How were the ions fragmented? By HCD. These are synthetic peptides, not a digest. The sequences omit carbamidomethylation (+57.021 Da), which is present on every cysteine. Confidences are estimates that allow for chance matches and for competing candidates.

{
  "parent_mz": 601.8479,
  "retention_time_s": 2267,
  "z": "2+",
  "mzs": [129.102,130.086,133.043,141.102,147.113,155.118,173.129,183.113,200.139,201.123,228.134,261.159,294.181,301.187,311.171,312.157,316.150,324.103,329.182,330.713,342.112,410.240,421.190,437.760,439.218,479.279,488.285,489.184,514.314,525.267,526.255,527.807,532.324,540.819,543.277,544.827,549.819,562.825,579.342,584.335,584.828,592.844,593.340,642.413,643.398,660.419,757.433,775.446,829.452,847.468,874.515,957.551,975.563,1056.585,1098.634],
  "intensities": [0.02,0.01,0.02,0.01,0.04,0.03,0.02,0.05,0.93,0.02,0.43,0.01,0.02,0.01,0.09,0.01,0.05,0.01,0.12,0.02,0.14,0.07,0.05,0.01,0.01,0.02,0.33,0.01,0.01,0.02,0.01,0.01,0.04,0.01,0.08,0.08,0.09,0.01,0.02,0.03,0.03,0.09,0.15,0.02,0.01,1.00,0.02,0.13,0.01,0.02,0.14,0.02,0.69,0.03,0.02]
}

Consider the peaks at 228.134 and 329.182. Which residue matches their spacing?
The gap amounts to 101.048; the matching residue is threonine (T) at residue mass 101.048.

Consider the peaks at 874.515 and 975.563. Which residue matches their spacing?
They sit 101.048 apart, and that matches threonine (T) (residue mass 101.048).

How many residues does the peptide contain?
10 residues long.

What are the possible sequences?
NITVDPRLFK [99%]

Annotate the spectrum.
129.102  y1-H2O+
130.086  y1-NH3+
147.113  y1+
173.129  int. TV-CO
183.113  int. TV-H2O
200.139  a2+
201.123  int. TV
228.134  b2+
261.159  int. LF
294.181  y2+
301.187  a3+
311.171  b3-H2O+
312.157  b3-NH3+
316.150  int. TVD
329.182  b3+
330.713  y5++
410.240  b4-H2O+
437.760  y7++
479.279  y8-H2O++
488.285  y8++
514.314  int. PRLF
525.267  b5-H2O+
526.255  b5-NH3+
543.277  b5+
544.827  y9++
592.844  prec-H2O++
593.340  prec-NH3++
643.398  y5-NH3+
660.419  y5+
757.433  y6-H2O+
775.446  y6+
874.515  y7+
957.551  y8-H2O+
975.563  y8+
1056.585  b9+